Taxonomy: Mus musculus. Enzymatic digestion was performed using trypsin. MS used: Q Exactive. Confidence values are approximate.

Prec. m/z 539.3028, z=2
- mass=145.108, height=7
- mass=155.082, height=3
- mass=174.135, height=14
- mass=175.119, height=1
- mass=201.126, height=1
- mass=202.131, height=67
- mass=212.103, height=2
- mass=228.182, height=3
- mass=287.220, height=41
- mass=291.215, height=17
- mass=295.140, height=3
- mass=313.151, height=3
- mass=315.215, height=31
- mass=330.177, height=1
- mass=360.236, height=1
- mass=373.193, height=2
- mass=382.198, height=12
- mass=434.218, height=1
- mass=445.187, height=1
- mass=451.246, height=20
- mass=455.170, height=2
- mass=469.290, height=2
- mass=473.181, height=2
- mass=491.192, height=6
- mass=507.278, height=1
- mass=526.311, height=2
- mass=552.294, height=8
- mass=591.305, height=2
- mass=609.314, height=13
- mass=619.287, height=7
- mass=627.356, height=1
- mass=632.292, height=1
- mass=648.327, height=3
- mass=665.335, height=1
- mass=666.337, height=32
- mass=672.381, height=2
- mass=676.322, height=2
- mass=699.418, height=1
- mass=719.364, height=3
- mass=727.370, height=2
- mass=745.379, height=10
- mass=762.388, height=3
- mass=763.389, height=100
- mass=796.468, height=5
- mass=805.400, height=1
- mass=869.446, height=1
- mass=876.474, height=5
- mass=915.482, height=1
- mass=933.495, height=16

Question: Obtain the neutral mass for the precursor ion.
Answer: From (m/z − 1.00728) × 2 we get 1076.591 Da.

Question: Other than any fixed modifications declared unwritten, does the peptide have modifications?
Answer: Reportable modification: yes; an iTRAQ 4-plex tag on the N-terminus, carbamidomethylation on C7 and an iTRAQ 4-plex tag on K8.

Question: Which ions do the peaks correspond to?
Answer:
- 291.215: y1 +K(+144.10)
- 451.246: y2 +C(+57.02)
- 552.294: y3 +T
- 609.314: y4 +G
- 666.337: y5 +G
- 763.389: y6 +P
- 382.198: y6^2
- 876.474: y7 +L
- 202.131: b1 +(+144.10)-G
- 315.215: b2 +L
- 469.290: b4 +PG
- 526.311: b5 +G
- 627.356: b6 +T
- 434.218: y2-NH3
- 591.305: y4-H2O
- 648.327: y5-H2O
- 745.379: y6-H2O
- 373.193: y6-H2O^2
- 174.135: a1
- 287.220: a2
- 155.082: internal-PG
- 212.103: internal-PGG
- 313.151: internal-PGGT
- 473.181: internal-PGGTC(+57.02)
- 145.108: tag ion

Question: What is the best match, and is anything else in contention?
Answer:
1) (+144.10)-GLPGGTC(+57.02)K(+144.10) (99%)

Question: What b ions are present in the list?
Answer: b1, b2, b4, b5 and b6.